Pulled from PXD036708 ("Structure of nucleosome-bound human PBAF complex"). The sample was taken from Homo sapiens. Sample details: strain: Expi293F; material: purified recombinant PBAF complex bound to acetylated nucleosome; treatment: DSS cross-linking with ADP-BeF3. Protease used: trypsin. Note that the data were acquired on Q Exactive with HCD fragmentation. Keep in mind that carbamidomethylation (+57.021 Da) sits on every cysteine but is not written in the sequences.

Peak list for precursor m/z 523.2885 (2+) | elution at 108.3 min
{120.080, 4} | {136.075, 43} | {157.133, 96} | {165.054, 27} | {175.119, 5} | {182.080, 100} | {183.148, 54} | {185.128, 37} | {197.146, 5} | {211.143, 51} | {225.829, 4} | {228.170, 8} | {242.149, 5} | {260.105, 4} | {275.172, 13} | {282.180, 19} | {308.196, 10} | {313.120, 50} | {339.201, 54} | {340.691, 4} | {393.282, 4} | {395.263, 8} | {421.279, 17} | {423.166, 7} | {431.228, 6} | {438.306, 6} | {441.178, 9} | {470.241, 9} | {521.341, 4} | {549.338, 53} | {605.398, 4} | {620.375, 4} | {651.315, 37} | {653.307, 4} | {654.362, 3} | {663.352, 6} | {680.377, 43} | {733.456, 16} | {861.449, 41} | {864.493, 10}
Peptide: AIPLPIQMY
Estimated probability: 0.99
PTMs: none
Calculated monoisotopic mass: 1044.5678 Da
Precursor error: -5.1 ppm
Bonds covered: 6 of 8
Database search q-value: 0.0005
Protein match: AT-rich interactive domain-containing protein 2 (ARID2, Q68CP9)
Protein positions: 603-611
Organism: Homo sapiens
Order taken from the database: A1-I2, P5-I6
Interpreted peaks:
- imm Y, 136.075
- a2, 157.133
- y1, 182.080
- internal-IP-CO, 183.148
- b2, 185.128
- internal-IP, 211.143
- internal-IQ, 242.149
- internal-QM, 260.105
- b3, 282.180
- internal-PLP, 308.196
- y2, 313.120
- internal-PIQ, 339.201
- b4, 395.263
- internal-IPLP, 421.279
- y3-H2O, 423.166
- y3, 441.178
- internal-PIQM, 470.241
- internal-PLPIQ, 549.338
- b6, 605.398
- y5, 651.315
- internal-PLPIQM, 680.377
- b7, 733.456
- y7, 861.449
- b8, 864.493